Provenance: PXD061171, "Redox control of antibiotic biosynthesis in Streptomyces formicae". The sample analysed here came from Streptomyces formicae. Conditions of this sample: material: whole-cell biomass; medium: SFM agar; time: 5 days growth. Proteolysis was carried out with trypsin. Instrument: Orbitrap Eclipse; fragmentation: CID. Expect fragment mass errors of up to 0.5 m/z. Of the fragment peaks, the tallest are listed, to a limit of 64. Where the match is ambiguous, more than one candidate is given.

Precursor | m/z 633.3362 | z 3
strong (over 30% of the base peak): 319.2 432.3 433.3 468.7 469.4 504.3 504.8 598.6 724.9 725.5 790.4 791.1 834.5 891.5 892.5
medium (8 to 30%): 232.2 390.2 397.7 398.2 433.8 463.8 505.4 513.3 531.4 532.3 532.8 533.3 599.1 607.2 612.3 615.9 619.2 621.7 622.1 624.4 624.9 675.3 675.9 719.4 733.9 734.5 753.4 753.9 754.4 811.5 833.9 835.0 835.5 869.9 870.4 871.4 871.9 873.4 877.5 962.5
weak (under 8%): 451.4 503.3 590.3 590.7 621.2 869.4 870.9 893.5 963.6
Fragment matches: 232.2 = y2 +GR, 319.2 = y3 +S, 432.3 = y4 +I, 531.4 = y5 +V, 719.4 = y7 +ST, 834.5 = y8 +D, 891.5 = y9 +G, 962.5 = y10 +A, 504.3 = b8 2+, 532.8 = b9 2+ +G, 590.3 = b10 2+ +D, 733.9 = b13 2+ +STV, 790.4 = b14 2+ +I, 833.9 = b15 2+ +S, 624.9 = b11-H2O 2+, 675.3 = b12-H2O 2+, 724.9 = b13-H2O 2+, 963.6 = y10 isotope
Potential peptides:
1. [+304.2071]-GGVFEAAAGDSTVISGR	highly likely
Monoisotopic mass: 1896.9866 Da | Matched intensity: 33% | Bonds covered: 8 of 16 | Protein match: Uncharacterized protein (KY5_0716, A0A291Q2N8) | Protein positions: 321-337